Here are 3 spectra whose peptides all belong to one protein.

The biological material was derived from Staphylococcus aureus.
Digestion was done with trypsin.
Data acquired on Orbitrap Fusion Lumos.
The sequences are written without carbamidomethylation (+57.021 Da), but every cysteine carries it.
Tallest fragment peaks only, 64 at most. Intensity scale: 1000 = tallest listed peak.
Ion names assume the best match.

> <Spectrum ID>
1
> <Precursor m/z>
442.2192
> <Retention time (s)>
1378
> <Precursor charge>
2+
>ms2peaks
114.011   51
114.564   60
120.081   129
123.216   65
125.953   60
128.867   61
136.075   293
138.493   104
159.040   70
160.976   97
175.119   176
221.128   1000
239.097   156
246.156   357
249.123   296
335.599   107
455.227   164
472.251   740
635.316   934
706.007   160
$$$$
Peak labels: 175.119 = y(1)+ | 246.156 = y(2)+ | 472.251 = y(4)+ | 635.316 = y(5)+ | 249.123 = b(2)+ | 455.227 = y(4)-NH3+ | 221.128 = a(2)+ | 120.081 = F immonium | 136.075 = Y immonium
Leading candidate: TFYPEAR
Confidence in the match: 0.99
Competing matches: n/a

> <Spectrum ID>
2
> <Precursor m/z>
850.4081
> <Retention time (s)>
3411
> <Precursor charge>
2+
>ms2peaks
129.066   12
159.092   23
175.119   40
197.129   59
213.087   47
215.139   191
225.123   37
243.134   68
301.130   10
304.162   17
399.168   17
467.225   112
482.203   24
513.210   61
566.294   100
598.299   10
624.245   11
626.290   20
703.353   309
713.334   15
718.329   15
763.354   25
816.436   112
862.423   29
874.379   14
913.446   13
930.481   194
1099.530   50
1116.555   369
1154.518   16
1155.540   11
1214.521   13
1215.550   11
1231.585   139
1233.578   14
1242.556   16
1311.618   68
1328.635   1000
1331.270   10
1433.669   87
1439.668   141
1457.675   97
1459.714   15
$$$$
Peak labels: 175.119 = y(1)+ | 304.162 = y(2)+ | 467.225 = y(3)+ | 566.294 = y(4)+ | 703.353 = y(5)+ | 816.436 = y(6)+ | 930.481 = y(7)+ | 1116.555 = y(8)+ | 1231.585 = y(9)+ | 1328.635 = y(10)+ | 1457.675 = y(11)+ | 243.134 = b(2)+ | 1233.578 = b(10)+ | 763.354 = b(12)++ | 913.446 = y(7)-NH3+ | 1099.530 = y(8)-NH3+ | 1311.618 = y(10)-NH3+ | 1439.668 = y(11)-H2O+ | 225.123 = b(2)-H2O+ | 215.139 = a(2)+ | 213.087 = int(PD) | 301.130 = int(WN) | 399.168 = int(PDW) | 513.210 = int(PDWN) | 626.290 = int(PDWNI) | 159.092 = W immonium
Leading candidate: EIEPDWNIHVYER
Confidence in the match: 0.99
Competing matches: n/a

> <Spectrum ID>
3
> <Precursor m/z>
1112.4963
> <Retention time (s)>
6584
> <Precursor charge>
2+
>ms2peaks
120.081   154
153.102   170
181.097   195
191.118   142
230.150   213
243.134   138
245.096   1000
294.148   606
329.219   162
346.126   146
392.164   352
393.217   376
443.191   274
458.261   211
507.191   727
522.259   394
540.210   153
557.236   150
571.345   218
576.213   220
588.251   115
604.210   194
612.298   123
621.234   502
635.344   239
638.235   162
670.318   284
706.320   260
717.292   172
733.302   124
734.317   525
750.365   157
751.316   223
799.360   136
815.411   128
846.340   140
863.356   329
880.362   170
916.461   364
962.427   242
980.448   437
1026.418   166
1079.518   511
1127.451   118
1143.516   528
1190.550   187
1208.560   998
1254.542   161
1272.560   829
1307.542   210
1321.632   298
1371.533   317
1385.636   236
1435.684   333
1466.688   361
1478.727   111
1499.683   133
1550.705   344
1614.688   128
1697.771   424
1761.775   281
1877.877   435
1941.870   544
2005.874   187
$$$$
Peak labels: 294.148 = y(2)+ | 393.217 = y(3)+ | 522.259 = y(4)+ | 635.344 = y(5)+ | 750.365 = y(6)+ | 980.448 = y(8)+ | 1143.516 = y(9)+ | 1272.560 = y(10)+ | 1385.636 = y(11)+ | 1499.683 = y(12)+ | 1614.688 = y(13)+ | 1761.775 = y(14)+ | 2005.874 = y(16)+ | 230.150 = y(2)-CH4SO+ | 329.219 = y(3)-CH4SO+ | 458.261 = y(4)-CH4SO+ | 571.345 = y(5)-CH4SO+ | 815.411 = y(7)-CH4SO+ | 916.461 = y(8)-CH4SO+ | 962.427 = y(8)-H2O+ | 1079.518 = y(9)-CH4SO+ | 1208.560 = y(10)-CH4SO+ | 1254.542 = y(10)-H2O+ | 1435.684 = y(12)-CH4SO+ | 1550.705 = y(13)-CH4SO+ | 799.360 = y(13)-NH3++ | 1697.771 = y(14)-CH4SO+ | 1941.870 = y(16)-CH4SO+ | 191.118 = a(2)+ | 392.164 = int(FPM[Oxidation]) | 507.191 = int(PM[Oxidation]FD) | 621.234 = int(PM[Oxidation]FDN) | 734.317 = int(PM[Oxidation]FDNI) | 120.081 = F immonium
Leading candidate: AFPM[Oxidation]FDNIEYTEDIEVM[Oxidation]K
Confidence in the match: 0.99
Competing matches: n/a

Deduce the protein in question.
Probable malate:quinone oxidoreductase 2 (mqo2, P65424).

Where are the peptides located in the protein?
EIEPDWNIHVYER (27-39), AFPMFDNIEYTEDIEVMK (137-154), TFYPEAR (379-385).

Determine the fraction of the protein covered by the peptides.
38 out of 498 residues (8%).